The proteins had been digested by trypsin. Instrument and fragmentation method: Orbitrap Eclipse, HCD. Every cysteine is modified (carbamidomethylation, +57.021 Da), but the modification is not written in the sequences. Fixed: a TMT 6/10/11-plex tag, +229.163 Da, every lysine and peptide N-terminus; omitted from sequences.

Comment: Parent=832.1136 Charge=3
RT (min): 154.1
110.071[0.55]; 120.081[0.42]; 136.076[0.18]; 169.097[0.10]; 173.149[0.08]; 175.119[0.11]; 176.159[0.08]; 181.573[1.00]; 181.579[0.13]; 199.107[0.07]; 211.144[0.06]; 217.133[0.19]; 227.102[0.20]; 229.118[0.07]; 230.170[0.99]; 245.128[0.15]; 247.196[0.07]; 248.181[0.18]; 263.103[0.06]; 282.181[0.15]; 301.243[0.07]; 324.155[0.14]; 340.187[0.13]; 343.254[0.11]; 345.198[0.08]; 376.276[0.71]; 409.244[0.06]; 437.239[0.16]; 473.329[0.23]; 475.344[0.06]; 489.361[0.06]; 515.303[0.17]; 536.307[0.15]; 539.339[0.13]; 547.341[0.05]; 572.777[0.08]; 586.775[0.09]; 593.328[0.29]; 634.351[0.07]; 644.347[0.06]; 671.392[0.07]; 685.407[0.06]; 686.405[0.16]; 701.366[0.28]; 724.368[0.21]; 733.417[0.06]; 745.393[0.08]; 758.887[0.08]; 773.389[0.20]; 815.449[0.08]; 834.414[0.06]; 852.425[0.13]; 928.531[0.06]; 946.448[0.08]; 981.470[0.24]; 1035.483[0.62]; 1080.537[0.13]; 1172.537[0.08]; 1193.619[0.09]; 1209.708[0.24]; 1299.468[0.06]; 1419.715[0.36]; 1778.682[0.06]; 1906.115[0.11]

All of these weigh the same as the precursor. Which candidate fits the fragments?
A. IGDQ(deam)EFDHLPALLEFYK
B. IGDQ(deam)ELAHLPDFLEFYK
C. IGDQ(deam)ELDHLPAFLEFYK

It is A, IGDQ(deam)EFDHLPALLEFYK. The b and y ions that match come to 13 for A, 10 for B and 10 for C.

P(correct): 0.99
Peak assignments: 110.071 = Imm-H, 120.081 = Imm-F, 136.076 = Imm-Y, 230.170 = intact tag, 282.181 = int(LPA), 343.254 = b1, 376.276 = y1, 515.303 = b3, 539.339 = y2, 586.775 = b8++, 644.347 = b4, 686.405 = y3, 745.393 = a5, 773.389 = b5, 815.449 = y4, 928.531 = y5, 1035.483 = b7, 1172.537 = b8, 1209.708 = y8